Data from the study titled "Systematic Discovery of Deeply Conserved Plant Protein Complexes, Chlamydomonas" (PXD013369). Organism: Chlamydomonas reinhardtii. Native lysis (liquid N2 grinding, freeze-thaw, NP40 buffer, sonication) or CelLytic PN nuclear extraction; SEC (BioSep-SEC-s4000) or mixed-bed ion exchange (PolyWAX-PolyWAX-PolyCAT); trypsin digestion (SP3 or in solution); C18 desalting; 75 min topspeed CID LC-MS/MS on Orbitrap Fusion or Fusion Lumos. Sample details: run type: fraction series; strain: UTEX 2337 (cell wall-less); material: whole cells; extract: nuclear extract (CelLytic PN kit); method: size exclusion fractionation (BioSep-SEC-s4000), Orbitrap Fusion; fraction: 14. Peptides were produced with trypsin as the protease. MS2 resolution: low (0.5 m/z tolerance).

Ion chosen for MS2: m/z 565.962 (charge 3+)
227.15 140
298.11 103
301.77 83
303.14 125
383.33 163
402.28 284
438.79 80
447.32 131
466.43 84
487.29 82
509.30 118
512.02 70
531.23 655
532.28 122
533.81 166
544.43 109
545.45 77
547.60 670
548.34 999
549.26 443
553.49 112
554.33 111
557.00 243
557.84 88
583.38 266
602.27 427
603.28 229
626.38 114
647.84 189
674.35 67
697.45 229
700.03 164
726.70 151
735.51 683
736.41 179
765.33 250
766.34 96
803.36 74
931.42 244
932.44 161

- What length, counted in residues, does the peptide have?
  15 residues.

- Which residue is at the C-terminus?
  R = arginine.

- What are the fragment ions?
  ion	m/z
y2 +QR	303.14
y4 +EV	531.23
y5 +A	602.27
y5^2	301.77
y6 +Y	765.33
y6^2	383.33
y7^2 +Q	447.32
y8^2 +E	512.02
y11^2 +GTA	626.38
y12^2 +F	700.03
y13^2 +A	735.51
b2 +II	227.15
b3 +A	298.11
b7	674.35
b8 +E	803.36
b9 +Q	931.42
b9^2	466.43
b11^2 +YA	583.38
b12^2 +E	647.84
b13^2 +V	697.45
y3 or b8^2	402.28
b10^2 or y9^2	547.60
y4+i	532.28
y6+i	766.34
b9+i	932.44

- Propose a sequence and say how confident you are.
  #1 IIAFGTAEQYAEVQR, 99%

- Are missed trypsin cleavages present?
  Missed sites: 0.

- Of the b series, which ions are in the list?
  b2, b3, b7, b8, b9, b11, b12 and b13.

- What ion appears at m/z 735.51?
  The signal at m/z 735.51 is annotated y13^2: the last 13 residues (AFGTAEQYAEVQR), charge 2+.

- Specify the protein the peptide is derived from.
  Nuclear pore complex protein Nup85 (CHLRE_08g383650v5, A0A2K3DI91), residues 61 to 75.